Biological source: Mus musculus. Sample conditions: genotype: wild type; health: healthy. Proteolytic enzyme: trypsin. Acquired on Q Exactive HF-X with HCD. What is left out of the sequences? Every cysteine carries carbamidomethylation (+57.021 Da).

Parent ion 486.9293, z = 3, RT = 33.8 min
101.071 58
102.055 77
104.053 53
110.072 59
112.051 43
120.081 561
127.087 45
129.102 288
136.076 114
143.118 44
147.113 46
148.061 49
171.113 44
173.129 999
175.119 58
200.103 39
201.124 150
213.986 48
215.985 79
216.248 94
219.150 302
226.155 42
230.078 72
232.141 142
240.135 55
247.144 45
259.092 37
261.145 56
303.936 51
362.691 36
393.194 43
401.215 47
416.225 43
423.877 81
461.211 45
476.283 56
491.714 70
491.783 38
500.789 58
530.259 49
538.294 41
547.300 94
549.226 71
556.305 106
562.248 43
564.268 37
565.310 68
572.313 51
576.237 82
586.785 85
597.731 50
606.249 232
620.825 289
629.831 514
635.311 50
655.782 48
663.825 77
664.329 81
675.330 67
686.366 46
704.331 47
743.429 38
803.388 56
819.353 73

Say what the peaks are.
* 102.055 = Imm-E
* 148.061 = y1
* 173.129 = a2
* 201.124 = b2
* 261.145 = y2
* 491.783 = y8-H2O^2
* 500.789 = y8^2
* 556.305 = y9-H2O^2
* 565.310 = y9^2
* 620.825 = y10-H2O^2
* 629.831 = y10^2
* 743.429 = y6

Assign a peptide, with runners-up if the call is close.
SIEEEKEKPKLE
How sure: 99%
Lower-ranked matches: n/a

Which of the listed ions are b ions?
b2.

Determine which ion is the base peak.
m/z: 173.129 | Ion: a2 | Description: the first 2 residues (SI), charge 1+, minus CO